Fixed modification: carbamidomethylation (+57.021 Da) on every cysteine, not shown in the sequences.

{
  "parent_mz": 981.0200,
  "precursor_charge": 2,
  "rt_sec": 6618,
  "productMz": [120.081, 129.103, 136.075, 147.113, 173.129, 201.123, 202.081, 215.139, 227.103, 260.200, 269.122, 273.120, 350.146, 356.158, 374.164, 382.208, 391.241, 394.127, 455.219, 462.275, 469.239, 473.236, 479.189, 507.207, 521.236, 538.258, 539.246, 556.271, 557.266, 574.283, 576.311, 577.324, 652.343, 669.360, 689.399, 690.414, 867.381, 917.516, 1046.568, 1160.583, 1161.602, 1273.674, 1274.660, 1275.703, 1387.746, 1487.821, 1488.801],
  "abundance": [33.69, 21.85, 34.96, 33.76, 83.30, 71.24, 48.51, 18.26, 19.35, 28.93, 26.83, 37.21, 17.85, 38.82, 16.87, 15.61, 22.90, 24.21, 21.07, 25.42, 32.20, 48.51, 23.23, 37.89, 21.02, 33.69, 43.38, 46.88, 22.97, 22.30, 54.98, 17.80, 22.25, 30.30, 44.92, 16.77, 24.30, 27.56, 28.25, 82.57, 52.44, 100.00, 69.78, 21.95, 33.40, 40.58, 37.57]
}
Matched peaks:
129.10	y1-18
147.11	y1
173.13	a2
201.12	b2
202.08	internal-SN
215.14	internal-TI
260.20	y2
273.12	internal-SNA
391.24	y3
455.22	b5-18
462.28	y4
473.24	b5
556.27	b6-18
557.27	b6-17
574.28	b6
576.31	y5
669.36	b7-18
689.40	y6
917.52	y8
1046.57	y9
1161.60	y10
1274.66	y11
1387.75	y12
1488.80	y13
Ranked matches:
1) SLSNATIIN[+0.9840]EEVLNAMLK 85%
2) SLSNATIINEEVLNAMLK at M+1 10%
Mods: deamidation on N9 | Monoisotopic mass: 1960.0187 Da | Mass error: +3.4 ppm | Matched intensity: 56% | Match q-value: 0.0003 | Neutral mass: 1960.025 Da | Stretches of unproven order: S1-L2, S3-A5, E11-V12

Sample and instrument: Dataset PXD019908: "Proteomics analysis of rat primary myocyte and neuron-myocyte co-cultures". This one is from Rattus norvegicus. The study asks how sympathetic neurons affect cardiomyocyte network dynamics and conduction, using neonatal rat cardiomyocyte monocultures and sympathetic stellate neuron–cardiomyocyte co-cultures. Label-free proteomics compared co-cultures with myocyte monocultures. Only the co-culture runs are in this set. Sample conditions: material: neonatal cardiomyocyte and sympathetic neuron co-culture cells; treatment: co-culture with sympathetic stellate neurons. Digestion of the proteins employed trypsin. Acquired on Q Exactive.